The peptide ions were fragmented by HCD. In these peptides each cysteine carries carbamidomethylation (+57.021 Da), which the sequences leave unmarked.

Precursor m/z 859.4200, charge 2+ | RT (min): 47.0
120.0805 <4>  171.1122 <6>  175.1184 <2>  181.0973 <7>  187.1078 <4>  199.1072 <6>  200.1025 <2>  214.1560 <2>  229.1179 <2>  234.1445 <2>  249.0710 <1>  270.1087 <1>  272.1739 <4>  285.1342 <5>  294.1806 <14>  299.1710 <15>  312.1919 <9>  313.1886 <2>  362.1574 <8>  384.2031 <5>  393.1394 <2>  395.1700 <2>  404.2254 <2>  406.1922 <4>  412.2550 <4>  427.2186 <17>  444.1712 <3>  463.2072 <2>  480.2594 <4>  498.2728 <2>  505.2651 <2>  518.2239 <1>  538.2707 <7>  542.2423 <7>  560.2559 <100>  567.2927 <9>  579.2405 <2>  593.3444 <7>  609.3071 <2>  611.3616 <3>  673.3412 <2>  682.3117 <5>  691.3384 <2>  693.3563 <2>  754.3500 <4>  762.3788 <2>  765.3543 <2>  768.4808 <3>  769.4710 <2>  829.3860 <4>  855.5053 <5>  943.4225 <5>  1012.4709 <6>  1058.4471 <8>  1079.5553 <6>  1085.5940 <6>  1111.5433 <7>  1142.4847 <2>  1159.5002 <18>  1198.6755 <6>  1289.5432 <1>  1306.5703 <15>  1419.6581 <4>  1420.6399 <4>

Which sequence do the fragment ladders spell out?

Given a precursor m/z of 859.4200 and a charge of 2+, the neutral mass equals 1716.825 Da.

Take water plus a proton (19.018) as the start and read the y series from the C-terminus:
y1 175.1184: +156.1006 = R
y3 404.2254: +229.1070 = possibly Q + T
y4 567.2927: +163.0673 = Y
y5 682.3117: +115.0190 = D
y6 829.3860: +147.0743 = F
y7 943.4225: +114.0365 = N
y8 1058.4471: +115.0246 = D
y9 1159.5002: +101.0531 = T
y10 1306.5703: +147.0701 = F
y11 1419.6581: +113.0878 = L/I
From: last y ion; to: whole peptide (MH+); difference: 298.17 = residues left unassigned

b ladder as read from the N-terminus, with a proton (1.007) as the base:
b2 171.1122: +170.1049 = possibly A + V, or G + L/I
b3 299.1710: +128.0588 = Q
b4 412.2550: +113.0840 = L/I

That gives [170.1049 Da]QLFTDNFDY[229.1070 Da]R; these steps do not settle the rest. Mass does not tell L from I, so L stands for either.

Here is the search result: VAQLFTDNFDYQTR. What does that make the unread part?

- VA: calculated 170.106, observed 170.1049
- QT: calculated 229.106, observed 229.1070
The whole peptide comes to 1716.811 Da, against 1716.825 measured.

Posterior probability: 90%
Annotated peaks:
175.1184 → y1
404.2254 → y3
567.2927 → y4
682.3117 → y5
829.3860 → y6
943.4225 → y7
1058.4471 → y8
1159.5002 → y9
1306.5703 → y10
1419.6581 → y11
171.1122 → b2
299.1710 → b3
412.2550 → b4
463.2072 → y7-H2O^2
1142.4847 → y9-NH3
1289.5432 → y10-NH3
765.3543 → y12-H2O^2
313.1886 → internal-AQL
120.0805 → imm(F)